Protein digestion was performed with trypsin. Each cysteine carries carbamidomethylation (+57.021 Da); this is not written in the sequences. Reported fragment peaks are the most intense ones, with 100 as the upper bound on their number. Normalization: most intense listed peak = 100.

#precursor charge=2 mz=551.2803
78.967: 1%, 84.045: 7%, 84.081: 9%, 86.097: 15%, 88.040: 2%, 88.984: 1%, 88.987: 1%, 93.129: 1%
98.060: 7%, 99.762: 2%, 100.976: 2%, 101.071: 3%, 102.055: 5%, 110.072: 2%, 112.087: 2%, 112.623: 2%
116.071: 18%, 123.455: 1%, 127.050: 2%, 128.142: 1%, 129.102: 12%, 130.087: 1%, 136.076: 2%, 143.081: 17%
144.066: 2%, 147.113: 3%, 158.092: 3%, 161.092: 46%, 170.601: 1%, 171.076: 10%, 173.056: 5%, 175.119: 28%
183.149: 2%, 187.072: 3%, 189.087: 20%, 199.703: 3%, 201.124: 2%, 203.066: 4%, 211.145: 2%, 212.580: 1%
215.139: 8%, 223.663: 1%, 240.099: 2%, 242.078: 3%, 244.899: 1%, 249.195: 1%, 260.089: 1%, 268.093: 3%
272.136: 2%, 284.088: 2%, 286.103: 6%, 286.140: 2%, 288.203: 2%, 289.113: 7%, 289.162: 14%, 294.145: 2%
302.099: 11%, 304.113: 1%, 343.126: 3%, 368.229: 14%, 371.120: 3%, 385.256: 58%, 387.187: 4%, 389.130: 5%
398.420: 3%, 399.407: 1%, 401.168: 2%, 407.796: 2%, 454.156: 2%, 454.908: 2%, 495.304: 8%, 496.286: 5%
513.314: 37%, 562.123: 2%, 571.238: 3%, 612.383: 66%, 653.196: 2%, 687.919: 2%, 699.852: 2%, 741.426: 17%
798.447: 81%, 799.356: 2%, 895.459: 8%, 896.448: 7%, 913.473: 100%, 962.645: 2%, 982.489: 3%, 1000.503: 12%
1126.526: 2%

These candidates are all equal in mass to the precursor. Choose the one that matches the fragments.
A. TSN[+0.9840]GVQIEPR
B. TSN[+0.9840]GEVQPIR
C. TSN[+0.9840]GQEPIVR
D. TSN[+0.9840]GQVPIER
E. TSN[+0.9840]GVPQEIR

Candidate B. The b and y ion matches total 7 for A, 11 for B, 7 for C, 7 for D and 8 for E.

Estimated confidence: very high
Marked peaks: 84.05 (immonium E-H2O); 86.10 (immonium L/I); 101.07 (immonium Q); 102.06 (immonium E); 112.09 (immonium R-NH3); 158.09 (y1-NH3); 161.09 (a2); 171.08 (b2-H2O); 173.06 (internal N[+0.9840]G); 175.12 (y1); 183.15 (internal PI-CO); 187.07 (internal GE); 189.09 (b2); 203.07 (internal SN[+0.9840]); 211.15 (internal PI); 242.08 (internal SN[+0.9840]G-H2O); 260.09 (internal SN[+0.9840]G); 284.09 (internal N[+0.9840]GE-H2O); 286.10 (b3-H2O); 286.14 (internal GEV); 288.20 (y2); 302.10 (internal N[+0.9840]GE); 304.11 (b3); 343.13 (b4-H2O); 368.23 (y3-NH3); 385.26 (y3); 389.13 (internal SN[+0.9840]GE); 401.17 (internal N[+0.9840]GEV); 495.30 (y4-H2O); 496.29 (y4-NH3); 513.31 (y4); 571.24 (b6-H2O); 612.38 (y5); 741.43 (y6); 798.45 (y7); 895.46 (y8-H2O); 896.45 (y8-NH3); 913.47 (y8); 982.49 (y9-H2O); 1000.50 (y9)